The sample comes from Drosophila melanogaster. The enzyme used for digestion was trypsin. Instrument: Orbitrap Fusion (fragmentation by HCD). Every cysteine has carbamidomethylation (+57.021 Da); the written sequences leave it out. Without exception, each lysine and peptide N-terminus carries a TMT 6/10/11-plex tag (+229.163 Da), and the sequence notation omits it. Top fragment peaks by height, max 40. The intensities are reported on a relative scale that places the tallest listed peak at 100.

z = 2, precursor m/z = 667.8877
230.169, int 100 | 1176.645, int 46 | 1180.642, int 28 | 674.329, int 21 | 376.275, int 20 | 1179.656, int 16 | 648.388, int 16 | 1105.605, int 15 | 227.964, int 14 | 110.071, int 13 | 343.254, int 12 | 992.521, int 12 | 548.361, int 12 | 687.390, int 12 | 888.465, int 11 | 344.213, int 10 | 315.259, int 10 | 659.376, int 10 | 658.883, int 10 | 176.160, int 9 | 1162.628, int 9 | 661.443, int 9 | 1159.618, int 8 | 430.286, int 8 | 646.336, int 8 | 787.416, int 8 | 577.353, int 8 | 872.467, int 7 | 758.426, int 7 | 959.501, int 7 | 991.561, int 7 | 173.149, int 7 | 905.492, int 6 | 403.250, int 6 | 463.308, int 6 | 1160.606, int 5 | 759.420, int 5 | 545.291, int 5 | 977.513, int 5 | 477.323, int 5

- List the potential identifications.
  LSQEANSK
Estimated probability: 99%

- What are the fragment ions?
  [(230.17, "cleaved tag"), (376.28, "y1+"), (648.39, "y4+"), (343.25, "b1+"), (992.52, "y7+"), (687.39, "b4+"), (888.47, "y6-NH3+"), (315.26, "a1+"), (659.38, "prec-NH3++"), (658.88, "prec-H2O++"), (430.29, "b2+"), (577.35, "y3+"), (872.47, "b6+"), (758.43, "b5+"), (959.50, "b7+"), (905.49, "y6+"), (463.31, "y2+"), (759.42, "y5-H2O+")]